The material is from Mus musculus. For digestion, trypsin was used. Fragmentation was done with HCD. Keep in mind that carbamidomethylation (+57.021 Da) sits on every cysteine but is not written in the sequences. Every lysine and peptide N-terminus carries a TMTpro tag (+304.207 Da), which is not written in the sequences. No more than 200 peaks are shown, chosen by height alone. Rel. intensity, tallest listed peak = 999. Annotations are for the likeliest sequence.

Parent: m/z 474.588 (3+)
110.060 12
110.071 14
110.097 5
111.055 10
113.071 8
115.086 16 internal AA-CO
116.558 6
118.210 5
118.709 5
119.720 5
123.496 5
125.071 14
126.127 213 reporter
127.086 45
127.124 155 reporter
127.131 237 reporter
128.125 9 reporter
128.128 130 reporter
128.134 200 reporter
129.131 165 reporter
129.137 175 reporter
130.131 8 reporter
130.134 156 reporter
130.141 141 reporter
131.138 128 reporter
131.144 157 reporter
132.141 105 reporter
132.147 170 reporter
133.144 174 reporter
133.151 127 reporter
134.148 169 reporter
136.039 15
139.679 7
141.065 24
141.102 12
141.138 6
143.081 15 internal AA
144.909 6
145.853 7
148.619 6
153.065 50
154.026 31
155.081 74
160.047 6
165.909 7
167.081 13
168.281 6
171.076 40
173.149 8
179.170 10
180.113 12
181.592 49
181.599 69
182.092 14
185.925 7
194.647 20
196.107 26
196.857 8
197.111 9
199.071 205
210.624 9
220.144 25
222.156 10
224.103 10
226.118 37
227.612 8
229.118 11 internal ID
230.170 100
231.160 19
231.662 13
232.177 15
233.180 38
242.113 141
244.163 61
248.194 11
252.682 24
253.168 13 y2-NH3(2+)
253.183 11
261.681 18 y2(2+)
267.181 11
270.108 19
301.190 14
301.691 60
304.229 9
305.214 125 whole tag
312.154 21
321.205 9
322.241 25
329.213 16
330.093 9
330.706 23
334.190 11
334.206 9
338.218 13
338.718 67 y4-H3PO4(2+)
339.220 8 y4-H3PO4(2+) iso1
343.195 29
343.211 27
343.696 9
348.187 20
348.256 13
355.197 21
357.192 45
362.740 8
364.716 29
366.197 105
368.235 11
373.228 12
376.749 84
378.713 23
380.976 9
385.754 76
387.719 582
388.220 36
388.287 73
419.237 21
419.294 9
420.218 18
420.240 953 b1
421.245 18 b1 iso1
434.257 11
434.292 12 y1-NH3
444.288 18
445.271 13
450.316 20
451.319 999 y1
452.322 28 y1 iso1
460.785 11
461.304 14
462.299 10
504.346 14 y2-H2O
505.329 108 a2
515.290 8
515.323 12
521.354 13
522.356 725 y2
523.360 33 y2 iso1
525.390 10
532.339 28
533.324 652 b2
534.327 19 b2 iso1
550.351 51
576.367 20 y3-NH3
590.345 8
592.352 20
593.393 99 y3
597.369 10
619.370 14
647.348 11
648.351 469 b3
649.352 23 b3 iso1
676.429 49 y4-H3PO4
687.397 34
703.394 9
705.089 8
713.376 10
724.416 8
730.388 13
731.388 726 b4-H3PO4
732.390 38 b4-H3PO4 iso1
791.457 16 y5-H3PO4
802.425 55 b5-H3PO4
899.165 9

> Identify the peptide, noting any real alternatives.
DIDT(+79.97)AAK 98%

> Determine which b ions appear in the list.
b1, b2 and b3.